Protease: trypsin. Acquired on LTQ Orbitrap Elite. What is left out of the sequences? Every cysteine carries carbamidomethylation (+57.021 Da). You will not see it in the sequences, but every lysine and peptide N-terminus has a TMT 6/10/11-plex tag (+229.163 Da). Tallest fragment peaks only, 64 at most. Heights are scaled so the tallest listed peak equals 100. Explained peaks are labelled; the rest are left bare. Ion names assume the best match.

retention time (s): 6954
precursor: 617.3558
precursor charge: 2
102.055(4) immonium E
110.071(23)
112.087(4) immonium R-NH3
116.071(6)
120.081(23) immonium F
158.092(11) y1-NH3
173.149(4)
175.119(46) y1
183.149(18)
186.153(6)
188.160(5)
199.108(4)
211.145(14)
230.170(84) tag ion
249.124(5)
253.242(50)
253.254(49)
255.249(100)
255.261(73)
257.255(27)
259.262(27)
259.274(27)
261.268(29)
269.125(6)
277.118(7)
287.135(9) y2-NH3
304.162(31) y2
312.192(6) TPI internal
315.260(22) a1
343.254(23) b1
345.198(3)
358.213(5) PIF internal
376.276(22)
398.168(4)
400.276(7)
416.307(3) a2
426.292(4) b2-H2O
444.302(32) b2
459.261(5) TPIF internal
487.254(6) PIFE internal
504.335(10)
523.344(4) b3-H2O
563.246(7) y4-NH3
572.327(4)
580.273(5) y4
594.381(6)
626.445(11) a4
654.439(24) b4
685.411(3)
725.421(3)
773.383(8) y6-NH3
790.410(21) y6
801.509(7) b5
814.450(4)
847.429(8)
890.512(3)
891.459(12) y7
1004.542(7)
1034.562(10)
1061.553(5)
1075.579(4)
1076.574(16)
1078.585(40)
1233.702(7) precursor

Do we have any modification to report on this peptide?
Nope.

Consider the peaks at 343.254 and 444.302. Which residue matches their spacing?
The gap is 101.048, which matches threonine (T), residue mass 101.048.

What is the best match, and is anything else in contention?
1. ITPIFEER: 99%
Another precursor seems to contribute: DVQLEFVR/2 at m/z 617.85, with b3 572.327, b4 685.411, b5 814.450, y7 890.512